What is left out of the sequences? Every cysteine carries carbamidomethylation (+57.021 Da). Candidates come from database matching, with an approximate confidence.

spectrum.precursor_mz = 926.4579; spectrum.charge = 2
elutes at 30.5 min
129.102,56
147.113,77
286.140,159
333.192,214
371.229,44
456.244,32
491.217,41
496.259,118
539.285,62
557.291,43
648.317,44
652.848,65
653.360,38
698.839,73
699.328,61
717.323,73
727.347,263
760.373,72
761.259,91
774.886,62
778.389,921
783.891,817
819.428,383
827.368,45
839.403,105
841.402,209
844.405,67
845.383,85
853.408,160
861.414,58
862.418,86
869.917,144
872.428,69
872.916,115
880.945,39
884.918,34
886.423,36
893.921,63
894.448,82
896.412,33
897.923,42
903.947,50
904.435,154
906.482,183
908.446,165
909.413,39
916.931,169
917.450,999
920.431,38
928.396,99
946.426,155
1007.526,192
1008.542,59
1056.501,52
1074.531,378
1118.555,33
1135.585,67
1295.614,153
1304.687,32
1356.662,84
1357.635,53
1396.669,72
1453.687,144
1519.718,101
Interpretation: LGDLGTCQTKPGQYWK - 99%
Modified residues: only the fixed ones | Molecular formula: C82H126N22O25S | Backbone bonds with an ion: 13 of 15 | Order not fixed by the main ion series: P11-Q13
Assignments:
m/z 129.102: y(1)-H2O
m/z 147.113: y(1)
m/z 286.140: b(3)
m/z 333.192: y(2)
m/z 456.244: b(5)
m/z 496.259: y(3)
m/z 539.285: b(6)-H2O
m/z 557.291: b(6)
m/z 648.317: y(10)++
m/z 698.839: y(11)++
m/z 717.323: b(7)
m/z 727.347: y(12)++
m/z 760.373: b(14)++
m/z 774.886: y(13)-H2O++
m/z 778.389: y(6)
m/z 783.891: y(13)++
m/z 827.368: b(8)-H2O
m/z 841.402: y(14)++
m/z 844.405: b(15)-H2O++
m/z 845.383: b(8)
m/z 853.408: b(15)++
m/z 869.917: y(15)++
m/z 906.482: y(7)
m/z 917.450: precursor-H2O++
m/z 946.426: b(9)
m/z 1007.526: y(8)
m/z 1056.501: b(10)-H2O
m/z 1074.531: b(10)
m/z 1118.555: y(9)-NH3
m/z 1135.585: y(9)
m/z 1295.614: y(10)
m/z 1356.662: b(13)
m/z 1396.669: y(11)
m/z 1453.687: y(12)
m/z 1519.718: b(14)

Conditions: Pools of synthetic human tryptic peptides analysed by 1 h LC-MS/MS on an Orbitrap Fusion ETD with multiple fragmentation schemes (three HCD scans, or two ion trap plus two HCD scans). Fragmentation method: HCD. No biological sample was used; the peptides were synthesised.